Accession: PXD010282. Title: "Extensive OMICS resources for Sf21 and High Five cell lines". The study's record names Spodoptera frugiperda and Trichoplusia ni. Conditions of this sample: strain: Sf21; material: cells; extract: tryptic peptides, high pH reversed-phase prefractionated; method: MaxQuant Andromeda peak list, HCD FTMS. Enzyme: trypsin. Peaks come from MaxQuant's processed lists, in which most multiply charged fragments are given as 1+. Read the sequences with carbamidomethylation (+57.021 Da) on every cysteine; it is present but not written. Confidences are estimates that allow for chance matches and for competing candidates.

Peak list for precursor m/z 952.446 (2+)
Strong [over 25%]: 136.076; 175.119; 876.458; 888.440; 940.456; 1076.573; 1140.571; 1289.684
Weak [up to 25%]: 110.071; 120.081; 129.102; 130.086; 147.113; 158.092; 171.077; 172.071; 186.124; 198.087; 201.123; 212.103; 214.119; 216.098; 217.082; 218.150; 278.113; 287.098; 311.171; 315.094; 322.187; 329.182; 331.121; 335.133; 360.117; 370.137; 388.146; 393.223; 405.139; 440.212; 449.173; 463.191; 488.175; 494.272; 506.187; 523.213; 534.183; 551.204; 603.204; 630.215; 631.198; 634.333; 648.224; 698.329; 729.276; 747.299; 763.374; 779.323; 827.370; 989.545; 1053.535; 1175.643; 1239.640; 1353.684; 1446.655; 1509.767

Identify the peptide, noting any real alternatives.
TDNGYNVSIIEGM[+15.9949]TAFR (confidence 99%)

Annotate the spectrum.
175.119,y1+ +R
322.187,y2+ +F
393.223,y3+ +A
494.272,y4+ +T
698.329,y6+ +GM[+15.9949]
827.370,y7+ +E
940.456,y8+ +I
1053.535,y9+ +I
1140.571,y10+ +S
1239.640,y11+ +V
1353.684,y12+ +N
217.082,b2+ +TD
331.121,b3+ +N
388.146,b4+ +G
551.204,b5+ +Y
158.092,y1-NH3+
634.333,y6-CH4SO+
763.374,y7-CH4SO+
876.458,y8-CH4SO+
989.545,y9-CH4SO+
1076.573,y10-CH4SO+
1175.643,y11-CH4SO+
1289.684,y12-CH4SO+
1509.767,y14-CH4SO+
370.137,b4-H2O+
534.183,b5-NH3+
648.224,b6-NH3+
747.299,b7-NH3+
523.213,a5+
287.098,int(DNG)
335.133,int(NGY)
120.081,imm. F
136.076,imm. Y

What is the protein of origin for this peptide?
Citron rho-interacting kinase isoform X1 (LOC118274719, A0A9R0DCT7, Spodoptera frugiperda), residues 1737 to 1753; number of other genes with the same peptide: 1.

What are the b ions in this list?
b2, b3, b4 and b5.

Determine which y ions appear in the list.
y1, y2, y3, y4, y6, y7, y8, y9, y10, y11 and y12.

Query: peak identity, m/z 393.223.
The annotation at m/z 393.223 is y3+, which stands for the last 3 residues (AFR), charge 1+.